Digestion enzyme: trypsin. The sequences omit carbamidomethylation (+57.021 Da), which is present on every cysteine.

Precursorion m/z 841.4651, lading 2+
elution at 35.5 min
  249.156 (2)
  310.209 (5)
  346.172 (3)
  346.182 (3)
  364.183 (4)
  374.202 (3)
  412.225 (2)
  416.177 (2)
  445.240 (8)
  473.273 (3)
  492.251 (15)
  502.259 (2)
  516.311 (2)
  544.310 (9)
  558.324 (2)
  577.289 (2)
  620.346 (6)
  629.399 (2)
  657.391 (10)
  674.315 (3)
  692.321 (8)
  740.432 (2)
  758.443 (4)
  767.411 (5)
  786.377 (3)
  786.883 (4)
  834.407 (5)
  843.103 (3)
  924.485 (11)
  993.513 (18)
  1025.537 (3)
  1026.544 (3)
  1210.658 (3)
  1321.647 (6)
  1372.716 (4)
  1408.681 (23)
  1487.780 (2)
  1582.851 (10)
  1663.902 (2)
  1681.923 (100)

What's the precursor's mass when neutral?
Subtract 1.00728 from the m/z and multiply the result by 2: 1680.916 Da.

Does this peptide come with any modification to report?
No.

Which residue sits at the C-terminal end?
K, that is, lysine.

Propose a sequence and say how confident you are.
VPIYAITPNSTIQHK (very high)

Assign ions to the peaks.
310.209 = b3 | 412.225 = y3 | 445.240 = int PIYA | 473.273 = b4 | 544.310 = b5 | 558.324 = int PIYAI | 629.399 = a6 | 657.391 = b6 | 740.432 = b7-H2O | 758.443 = b7 | 924.485 = y8 | 1025.537 = y9 | 1026.544 = y9 M+1 | 1372.716 = y12 | 1582.851 = y14 | 1681.923 = precursor